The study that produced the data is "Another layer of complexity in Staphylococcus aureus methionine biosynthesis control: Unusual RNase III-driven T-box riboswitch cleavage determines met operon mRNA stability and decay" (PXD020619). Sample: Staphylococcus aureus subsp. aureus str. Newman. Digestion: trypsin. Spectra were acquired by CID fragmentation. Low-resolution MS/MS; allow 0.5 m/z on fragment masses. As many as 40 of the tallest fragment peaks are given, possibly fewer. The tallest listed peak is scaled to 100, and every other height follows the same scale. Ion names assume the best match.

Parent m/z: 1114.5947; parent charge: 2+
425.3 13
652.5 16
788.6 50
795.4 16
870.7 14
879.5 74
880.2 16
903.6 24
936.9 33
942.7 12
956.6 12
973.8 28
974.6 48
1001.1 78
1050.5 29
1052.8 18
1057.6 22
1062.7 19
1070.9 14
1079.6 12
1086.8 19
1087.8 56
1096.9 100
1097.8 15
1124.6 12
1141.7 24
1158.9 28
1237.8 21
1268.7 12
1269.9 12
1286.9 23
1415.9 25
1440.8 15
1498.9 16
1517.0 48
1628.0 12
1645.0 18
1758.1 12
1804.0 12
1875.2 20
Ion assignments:
  425.3 y4+
  652.5 y6+
  788.6 y7+
  870.7 y16-H2O++
  879.5 y16++
  903.6 y8+
  936.9 y17++
  942.7 b9+
  956.6 y9-H2O+
  974.6 y9+
  1001.1 y19++
  1057.6 y20++
  1087.8 y10+
  1124.6 b11-NH3+
  1141.7 b11+
  1158.9 y11+
  1237.8 b12-NH3+
  1286.9 y12+
  1415.9 y13+
  1440.8 b14+
  1498.9 y14-H2O+
  1517.0 y14+
  1628.0 y15-NH3+
  1645.0 y15+
  1758.1 y16+
  1804.0 b17+
  1875.2 b18+
Likeliest peptide: NIGADLQTEQALADK[+8.0142]NIAQAK[+8.0142] 0.99
Modifications: a heavy SILAC label on K15 and a heavy SILAC label on K21; Formula: C81[13C]12H158N24[15N]4O34; Precursor mass error: -1.4 ppm; Cleavages seen: 16 of 20; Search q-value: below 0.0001; Protein match: Flotillin-like protein FloA (floA, A6QHB6); Neutral mass: 2227.175 Da